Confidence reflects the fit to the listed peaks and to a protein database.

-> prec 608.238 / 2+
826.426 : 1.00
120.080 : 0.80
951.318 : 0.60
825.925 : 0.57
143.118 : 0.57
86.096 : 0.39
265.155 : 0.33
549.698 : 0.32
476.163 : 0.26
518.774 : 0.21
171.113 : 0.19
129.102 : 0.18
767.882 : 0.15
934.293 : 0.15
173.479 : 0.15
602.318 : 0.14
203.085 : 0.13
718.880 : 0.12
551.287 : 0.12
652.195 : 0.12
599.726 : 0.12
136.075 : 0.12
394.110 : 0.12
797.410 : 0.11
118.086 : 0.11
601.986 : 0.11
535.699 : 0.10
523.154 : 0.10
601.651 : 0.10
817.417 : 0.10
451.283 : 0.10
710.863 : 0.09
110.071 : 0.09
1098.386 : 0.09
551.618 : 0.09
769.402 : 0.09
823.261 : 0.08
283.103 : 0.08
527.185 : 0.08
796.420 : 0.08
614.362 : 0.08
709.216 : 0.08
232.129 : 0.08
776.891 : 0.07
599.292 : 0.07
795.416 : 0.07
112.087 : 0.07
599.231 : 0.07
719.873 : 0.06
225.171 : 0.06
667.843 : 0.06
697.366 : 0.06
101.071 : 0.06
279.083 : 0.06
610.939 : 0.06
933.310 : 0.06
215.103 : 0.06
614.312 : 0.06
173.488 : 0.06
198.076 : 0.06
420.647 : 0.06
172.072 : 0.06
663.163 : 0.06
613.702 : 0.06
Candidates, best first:
* M[Oxidation]MDEEGNQFV	0.60
* MM[Oxidation]DEEGNQFV	0.40
Positional isomers that this scan does not fully resolve.
From protein: RNA polymerase II-associated factor 1 homolog (PAF1, Q8N7H5); Taxon: Homo sapiens
Matched peaks for the leading candidate: 101.071 -> Imm-Q, 118.086 -> y1, 120.080 -> Imm-F, 265.155 -> y2, 279.083 -> b2, 394.110 -> b3, 523.154 -> b4, 599.231 -> parent-H2O++, 599.726 -> parent-NH3++, 652.195 -> b5, 709.216 -> b6, 823.261 -> b7, 933.310 -> b8-H2O, 934.293 -> b8-NH3, 951.318 -> b8, 1098.386 -> b9

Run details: Organism of origin: Homo sapiens. Sample conditions: run type: fraction series; strain: SK-N-MC expressing HLA-A*02:01; material: cells; health: Ewing sarcoma; treatment: interferon gamma; dose: 100 IU/mL; time: 24 h; extract: HLA class I peptides (bb7.2 immunoprecipitation); fraction: 7. Keep in mind that nobody digested this sample with a protease before measuring it. Run on Orbitrap Fusion, fragmented with HCD.